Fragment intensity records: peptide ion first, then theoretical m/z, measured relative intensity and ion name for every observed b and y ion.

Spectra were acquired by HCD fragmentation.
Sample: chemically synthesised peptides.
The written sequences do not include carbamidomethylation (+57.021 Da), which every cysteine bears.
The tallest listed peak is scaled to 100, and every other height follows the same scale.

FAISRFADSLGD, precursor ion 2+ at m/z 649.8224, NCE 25
134.045;21 <y1>
191.066;73 <y2>
219.113;51 <b2>
304.150;25 <y3>
332.197;9 <b3>
391.182;13 <y4>
419.229;4 <b4>
454.735;9 <b8^2+>
498.251;44 <b9^2+>
506.209;8 <y5>
554.793;9 <b10^2+>
575.330;14 <b5>
583.304;18 <b11^2+>
722.398;9 <b6>
724.315;6 <y7>
793.436;28 <b7>
880.416;6 <y8>
908.462;39 <b8>
967.448;39 <y9>
995.495;100 <b9>
1080.532;44 <y10>
1108.579;59 <b10>
1151.569;9 <y11>
1165.600;4 <b11>

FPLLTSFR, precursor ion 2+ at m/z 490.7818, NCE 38
175.119;33 <y1>
245.128;26 <b2>
358.213;7 <b3>
409.219;10 <y3>
417.248;11 <y7^2+>
510.267;49 <y4>
623.351;100 <y5>
736.435;93 <y6>
833.488;26 <y7>

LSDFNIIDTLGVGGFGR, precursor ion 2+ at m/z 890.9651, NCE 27
175.119;2 <y1>
201.123;3 <b2>
232.140;6 <y2>
316.150;15 <b3>
379.209;3 <y3>
436.230;7 <y4>
463.219;5 <b4>
493.252;39 <y5>
577.262;27 <b5>
592.320;10 <y6>
649.342;49 <y7>
690.346;31 <b6>
733.394;1 <y14^2+>
762.426;15 <y8>
803.430;7 <b7>
863.473;26 <y9>
918.457;2 <b8>
978.500;67 <y10>
1019.504;4 <b9>
1091.584;100 <y11>
1132.589;2 <b10>
1189.610;2 <b11>
1204.668;21 <y12>
1288.678;1 <b12>
1318.711;18 <y13>
1465.780;3 <y14>
1549.790;1 <b15>
1580.807;2 <y15>
1667.839;1 <y16>